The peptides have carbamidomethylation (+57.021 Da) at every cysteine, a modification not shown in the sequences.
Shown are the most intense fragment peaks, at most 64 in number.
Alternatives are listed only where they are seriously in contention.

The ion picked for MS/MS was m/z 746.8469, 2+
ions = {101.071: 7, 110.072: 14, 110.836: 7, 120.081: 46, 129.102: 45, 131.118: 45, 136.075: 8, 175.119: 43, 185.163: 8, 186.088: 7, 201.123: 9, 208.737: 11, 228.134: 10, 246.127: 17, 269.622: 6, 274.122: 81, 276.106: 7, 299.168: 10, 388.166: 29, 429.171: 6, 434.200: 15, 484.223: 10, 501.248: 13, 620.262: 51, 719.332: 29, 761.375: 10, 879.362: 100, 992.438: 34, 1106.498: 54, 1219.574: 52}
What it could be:
- LCLNICVGESGDR (0.99)
Mods: only the fixed ones | Molecular formula: C59H101N19O22S2 | Error: -1.2 ppm | Matched intensity: 69% | Backbone bonds with an ion: 8 of 12 | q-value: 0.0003 | Protein: Large ribosomal subunit protein uL5 (RPL11, P62913) | Order taken from the database: L1-C2, G8-E9, S10-D12
Peak assignments:
  175.12 y(1)
  228.13 int LN
  246.13 a(2)
  274.12 b(2)
  388.17 int CLN
  434.20 y(4)
  484.22 b(4)-NH3
  501.25 b(4)
  620.26 y(6)
  719.33 y(7)
  879.36 y(8)
  992.44 y(9)
  1106.50 y(10)
  1219.57 y(11)

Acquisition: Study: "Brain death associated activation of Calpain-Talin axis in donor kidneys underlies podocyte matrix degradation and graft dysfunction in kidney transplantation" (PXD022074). The analysed material came from Homo sapiens. Sample details: run type: fraction series; material: kidney cortex biopsy, pooled; fraction: gel slice 20. Cleaved with trypsin. Run on Q Exactive HF.